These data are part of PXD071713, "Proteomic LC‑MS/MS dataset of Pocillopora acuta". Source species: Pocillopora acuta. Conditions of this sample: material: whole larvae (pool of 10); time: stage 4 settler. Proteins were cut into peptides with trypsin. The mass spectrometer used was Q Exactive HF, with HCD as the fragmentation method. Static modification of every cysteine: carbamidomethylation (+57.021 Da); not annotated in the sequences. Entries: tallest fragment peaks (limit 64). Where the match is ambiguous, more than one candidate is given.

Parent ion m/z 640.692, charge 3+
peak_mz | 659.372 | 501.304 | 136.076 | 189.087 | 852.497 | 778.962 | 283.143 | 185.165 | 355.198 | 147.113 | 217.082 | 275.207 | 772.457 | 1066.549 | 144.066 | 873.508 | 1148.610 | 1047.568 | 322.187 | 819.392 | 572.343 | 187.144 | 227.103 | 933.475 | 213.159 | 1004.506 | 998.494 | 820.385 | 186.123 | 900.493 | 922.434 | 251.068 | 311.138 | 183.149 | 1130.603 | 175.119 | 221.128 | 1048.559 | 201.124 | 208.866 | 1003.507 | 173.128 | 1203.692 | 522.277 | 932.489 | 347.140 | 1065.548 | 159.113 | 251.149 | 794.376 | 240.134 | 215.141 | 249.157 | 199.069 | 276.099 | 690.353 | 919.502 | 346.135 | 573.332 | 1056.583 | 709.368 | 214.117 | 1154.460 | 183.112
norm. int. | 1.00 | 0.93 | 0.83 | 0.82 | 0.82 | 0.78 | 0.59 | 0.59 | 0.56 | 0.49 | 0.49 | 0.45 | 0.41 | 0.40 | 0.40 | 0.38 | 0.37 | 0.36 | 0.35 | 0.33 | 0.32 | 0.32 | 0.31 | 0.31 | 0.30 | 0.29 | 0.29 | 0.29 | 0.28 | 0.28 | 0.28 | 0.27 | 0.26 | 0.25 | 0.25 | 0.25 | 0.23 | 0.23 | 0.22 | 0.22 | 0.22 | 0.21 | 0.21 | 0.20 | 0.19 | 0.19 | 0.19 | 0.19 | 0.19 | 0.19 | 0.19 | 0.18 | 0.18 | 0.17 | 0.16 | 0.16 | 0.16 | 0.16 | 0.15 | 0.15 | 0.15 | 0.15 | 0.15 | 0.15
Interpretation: DTFGIRPLFTLSAPEKK
Match probability: 99%
Modified residues: none; Chemical formula: C89H142N22O25; Calculated monoisotopic mass: 1919.0516 Da; Matched intensity: 49%; Protein match: Asparagine synthetase [glutamine-hydrolyzing] (PMEA_00014193, A0AAU9WZP7); Neutral mass: 1919.054 Da; Order taken from the database: D1-T2, G4-R6, P7-L8, P14-E15
Peak labels: y6 659.372; y4 501.304; a2 189.087; y15 2+ 852.497; y14 2+ 778.962; internal PEK 355.198; y1 147.113; b2 217.082; y2 275.207; y7 772.457; y8 873.508; b10 1148.610; b9 1047.568; y5 572.343; internal TL-CO 187.144; internal PE 227.103; b8 900.493; b10-H2O 1130.603; internal LS 201.124; internal LS-CO 173.128; internal TL 215.141; b2-H2O 199.069; b6 690.353; internal LS-H2O 183.112